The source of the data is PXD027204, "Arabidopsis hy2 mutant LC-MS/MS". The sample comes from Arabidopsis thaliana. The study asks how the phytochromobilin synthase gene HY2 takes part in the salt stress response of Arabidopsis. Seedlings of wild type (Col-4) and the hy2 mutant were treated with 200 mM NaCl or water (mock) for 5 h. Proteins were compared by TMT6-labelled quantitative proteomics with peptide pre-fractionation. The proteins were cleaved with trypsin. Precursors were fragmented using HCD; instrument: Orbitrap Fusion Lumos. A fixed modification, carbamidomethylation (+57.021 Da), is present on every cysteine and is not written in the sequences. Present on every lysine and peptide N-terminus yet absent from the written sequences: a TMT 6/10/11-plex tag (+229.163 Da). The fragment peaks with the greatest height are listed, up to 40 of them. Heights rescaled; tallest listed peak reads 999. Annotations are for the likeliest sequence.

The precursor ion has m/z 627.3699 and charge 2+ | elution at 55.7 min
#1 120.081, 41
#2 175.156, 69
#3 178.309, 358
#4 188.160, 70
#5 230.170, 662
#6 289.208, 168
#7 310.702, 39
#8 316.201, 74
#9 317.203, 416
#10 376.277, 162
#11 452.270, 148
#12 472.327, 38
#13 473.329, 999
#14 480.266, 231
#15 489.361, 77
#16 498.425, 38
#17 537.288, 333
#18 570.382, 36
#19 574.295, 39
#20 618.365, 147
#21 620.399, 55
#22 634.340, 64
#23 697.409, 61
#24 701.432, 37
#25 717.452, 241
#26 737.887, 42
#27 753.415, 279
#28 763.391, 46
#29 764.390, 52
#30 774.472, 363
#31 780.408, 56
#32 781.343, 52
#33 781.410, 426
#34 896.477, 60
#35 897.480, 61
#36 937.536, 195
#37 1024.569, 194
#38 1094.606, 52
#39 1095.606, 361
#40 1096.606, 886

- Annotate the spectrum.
  y2 (473.329), whole tag (230.170), b5 (781.410), b1 (317.203), y5 (774.472), b3 (537.288), a5 (753.415), y4 (717.452), b2 (480.266), y6 (937.536), a1 (289.208), y1 (376.277), a2 (452.270), parent-18^2+ (618.365), b4 (634.340), y3 (620.399), imm F (120.081)

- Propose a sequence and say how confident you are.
  SYGPFPK (prob. 0.99)